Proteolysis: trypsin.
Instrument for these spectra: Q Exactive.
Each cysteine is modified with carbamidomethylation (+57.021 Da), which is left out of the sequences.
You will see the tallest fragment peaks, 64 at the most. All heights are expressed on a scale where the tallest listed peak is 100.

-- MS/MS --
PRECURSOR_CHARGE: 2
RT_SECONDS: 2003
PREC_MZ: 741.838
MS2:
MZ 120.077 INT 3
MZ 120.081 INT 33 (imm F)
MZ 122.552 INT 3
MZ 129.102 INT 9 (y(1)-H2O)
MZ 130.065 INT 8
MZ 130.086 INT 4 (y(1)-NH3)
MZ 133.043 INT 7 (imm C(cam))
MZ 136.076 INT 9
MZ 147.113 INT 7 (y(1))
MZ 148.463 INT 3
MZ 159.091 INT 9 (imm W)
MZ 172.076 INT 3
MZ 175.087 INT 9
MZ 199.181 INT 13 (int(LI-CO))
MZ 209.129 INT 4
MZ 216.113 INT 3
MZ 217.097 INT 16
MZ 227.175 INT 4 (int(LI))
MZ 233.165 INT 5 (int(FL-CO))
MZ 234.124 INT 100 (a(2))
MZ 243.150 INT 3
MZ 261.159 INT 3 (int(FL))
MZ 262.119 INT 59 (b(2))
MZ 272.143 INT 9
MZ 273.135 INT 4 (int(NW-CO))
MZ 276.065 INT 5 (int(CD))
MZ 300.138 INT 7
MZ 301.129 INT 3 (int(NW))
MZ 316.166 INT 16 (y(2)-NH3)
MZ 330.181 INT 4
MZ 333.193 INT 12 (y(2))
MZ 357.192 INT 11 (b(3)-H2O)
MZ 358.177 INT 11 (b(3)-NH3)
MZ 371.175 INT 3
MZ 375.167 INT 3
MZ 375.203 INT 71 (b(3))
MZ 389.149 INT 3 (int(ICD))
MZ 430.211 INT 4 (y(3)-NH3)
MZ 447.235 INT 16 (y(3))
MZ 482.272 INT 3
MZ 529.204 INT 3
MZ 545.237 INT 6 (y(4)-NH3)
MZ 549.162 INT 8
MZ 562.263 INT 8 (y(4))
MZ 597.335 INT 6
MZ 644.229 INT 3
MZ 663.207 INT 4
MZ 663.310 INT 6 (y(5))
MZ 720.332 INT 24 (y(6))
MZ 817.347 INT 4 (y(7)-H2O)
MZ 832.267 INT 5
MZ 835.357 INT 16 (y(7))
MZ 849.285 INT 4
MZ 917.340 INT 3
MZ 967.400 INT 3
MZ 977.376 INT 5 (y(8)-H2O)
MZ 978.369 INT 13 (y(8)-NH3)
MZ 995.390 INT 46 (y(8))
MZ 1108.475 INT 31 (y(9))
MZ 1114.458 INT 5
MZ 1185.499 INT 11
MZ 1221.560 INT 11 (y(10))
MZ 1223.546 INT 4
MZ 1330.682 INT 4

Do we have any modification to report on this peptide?
No, none to report.

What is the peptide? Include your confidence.
NFLICDGTDNWK
Estimated probability: 0.99

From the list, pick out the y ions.
y1, y2, y3, y4, y5, y6, y7, y8, y9 and y10.

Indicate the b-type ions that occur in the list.
b2 and b3.

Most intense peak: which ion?
It is a(2) at m/z 234.124: the first 2 residues (NF), charge 1+, minus CO.